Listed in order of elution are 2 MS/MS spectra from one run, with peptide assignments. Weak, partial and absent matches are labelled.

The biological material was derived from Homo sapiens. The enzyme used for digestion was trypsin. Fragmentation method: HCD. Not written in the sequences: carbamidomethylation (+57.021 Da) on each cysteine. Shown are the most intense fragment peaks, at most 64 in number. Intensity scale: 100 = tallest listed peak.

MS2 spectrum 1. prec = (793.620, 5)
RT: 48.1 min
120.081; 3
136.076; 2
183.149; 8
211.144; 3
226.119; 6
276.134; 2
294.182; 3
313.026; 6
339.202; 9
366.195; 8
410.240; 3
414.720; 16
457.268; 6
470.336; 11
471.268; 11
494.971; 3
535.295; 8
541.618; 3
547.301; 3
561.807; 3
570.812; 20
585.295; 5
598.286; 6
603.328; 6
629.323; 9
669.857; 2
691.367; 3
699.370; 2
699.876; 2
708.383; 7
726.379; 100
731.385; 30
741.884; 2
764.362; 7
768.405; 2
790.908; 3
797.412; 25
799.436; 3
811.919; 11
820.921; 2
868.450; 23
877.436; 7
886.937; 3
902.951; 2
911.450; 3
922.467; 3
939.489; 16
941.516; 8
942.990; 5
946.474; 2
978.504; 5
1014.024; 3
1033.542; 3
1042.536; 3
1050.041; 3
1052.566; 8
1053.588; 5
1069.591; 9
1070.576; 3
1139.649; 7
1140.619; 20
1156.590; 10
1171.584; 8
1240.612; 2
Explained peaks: {"internal PL-CO": 183.149, "internal PL": 211.144, "internal QP": 226.119, "internal IQP": 339.202, "b_7^2": 366.195, "internal PAIQ": 410.240, "b_8^2": 414.720, "b_9^2": 471.268, "b_10^2": 535.295, "b_11-H2O^2": 561.807, "b_11^2": 570.812, "b_6": 603.328, "y_5": 629.323, "y_6": 726.379, "b_7": 731.385, "y_7": 797.412, "y_8": 868.450, "y_9-NH3": 922.467, "y_9": 939.489, "b_9": 941.516, "y_18-H2O^2": 946.474, "y_10": 1052.566, "b_10": 1069.591, "b_11": 1140.619}
Possible peptides: {"SPHPAIQPLQAPQPAVHVQGQEPLTASMLAAAPPQEQK isolated at M+1": "80%"}

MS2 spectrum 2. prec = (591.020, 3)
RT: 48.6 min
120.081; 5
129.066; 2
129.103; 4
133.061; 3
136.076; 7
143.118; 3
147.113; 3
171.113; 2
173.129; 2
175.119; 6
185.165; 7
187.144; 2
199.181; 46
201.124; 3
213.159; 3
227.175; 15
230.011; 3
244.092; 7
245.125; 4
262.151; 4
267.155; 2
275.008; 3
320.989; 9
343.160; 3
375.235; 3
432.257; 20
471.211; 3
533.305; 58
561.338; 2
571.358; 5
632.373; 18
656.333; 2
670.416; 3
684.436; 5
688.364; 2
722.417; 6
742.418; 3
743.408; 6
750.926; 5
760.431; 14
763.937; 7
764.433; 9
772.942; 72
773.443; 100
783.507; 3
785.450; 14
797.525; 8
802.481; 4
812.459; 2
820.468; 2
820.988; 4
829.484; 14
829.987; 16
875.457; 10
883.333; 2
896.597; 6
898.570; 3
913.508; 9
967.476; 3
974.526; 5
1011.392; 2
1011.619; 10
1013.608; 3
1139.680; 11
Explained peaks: {"internal GI-CO": 143.118, "internal GI": 171.113, "internal VT-CO": 173.129, "y_1": 175.119, "internal LV-CO": 185.165, "a_2": 199.181, "internal VT": 201.124, "internal LV": 213.159, "b_2": 227.175, "internal DQ": 244.092, "y_2-NH3": 245.125, "y_2": 262.151, "y_5^2": 267.155, "internal VDQ": 343.160, "y_3": 375.235, "y_4": 432.257, "y_5": 533.305, "b_10-H2O^2": 561.338, "b_5": 571.358, "y_6": 632.373, "b_6": 684.436, "y_13^2": 722.417, "y_7-H2O": 742.418, "y_7-NH3": 743.408, "y_7": 760.431, "y_14-H2O^2": 763.937, "y_14-NH3^2": 764.433, "y_14^2": 772.942, "y_14^2 M+1": 773.443, "b_7": 797.525, "y_15^2": 829.484, "y_15^2 M+1": 829.987, "y_8": 875.457, "b_8": 896.597, "y_9": 974.526, "b_9": 1011.619, "b_10": 1139.680}
Possible peptides: {"IITSRILVDQVTGISR": "99%"}
Elemental formula: C77H139N23O24